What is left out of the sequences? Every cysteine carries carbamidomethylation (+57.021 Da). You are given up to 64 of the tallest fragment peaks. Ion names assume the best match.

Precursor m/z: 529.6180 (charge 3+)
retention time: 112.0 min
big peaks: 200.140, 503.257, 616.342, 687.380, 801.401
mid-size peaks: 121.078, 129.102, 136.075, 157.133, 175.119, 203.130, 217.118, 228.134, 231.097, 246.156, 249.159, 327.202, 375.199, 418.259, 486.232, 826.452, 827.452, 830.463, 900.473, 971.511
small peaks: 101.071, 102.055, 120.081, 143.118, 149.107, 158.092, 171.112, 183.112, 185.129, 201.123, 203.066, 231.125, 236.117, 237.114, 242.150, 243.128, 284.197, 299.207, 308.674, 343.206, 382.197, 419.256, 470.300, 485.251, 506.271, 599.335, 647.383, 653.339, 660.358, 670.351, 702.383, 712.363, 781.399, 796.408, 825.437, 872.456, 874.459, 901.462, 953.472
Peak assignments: {"503.26": "y4", "801.40": "b7", "616.34": "y5", "687.38": "y6", "375.20": "y3", "246.16": "y2", "157.13": "internal AL-CO", "900.47": "b8", "971.51": "b9", "175.12": "y1", "486.23": "y4-NH3", "101.07": "immonium Q", "308.67": "y5++", "485.25": "y4-H2O", "243.13": "y4-H2O++", "171.11": "internal VA", "158.09": "y1-NH3", "470.30": "b4", "670.35": "y6-NH3", "284.20": "internal VAL", "599.34": "b5", "242.15": "internal LQ", "185.13": "internal AL", "102.06": "immonium E", "143.12": "internal VA-CO", "203.07": "internal SD"}
Potential peptides: {"KIDLESDVALQEAR": "99%"}
Error: +0.6 ppm
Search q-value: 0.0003
From protein: Glutaredoxin-dependent peroxiredoxin (LOC112289125, A9RW02)
Neutral mass: 1585.832 Da
Residues the ladder does not order: K1-L4, S6-D7

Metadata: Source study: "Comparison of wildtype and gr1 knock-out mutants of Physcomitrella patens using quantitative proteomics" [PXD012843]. Organism: Physcomitrium patens. Experimental condition: material: protonema; treatment: high light; time: 1 h; mixed genotypes: wild type background (plastid roGFP2 sensor line) and gr1 knockout. Proteins were proteolysed with trypsin. How were the spectra acquired? On Q Exactive, using HCD.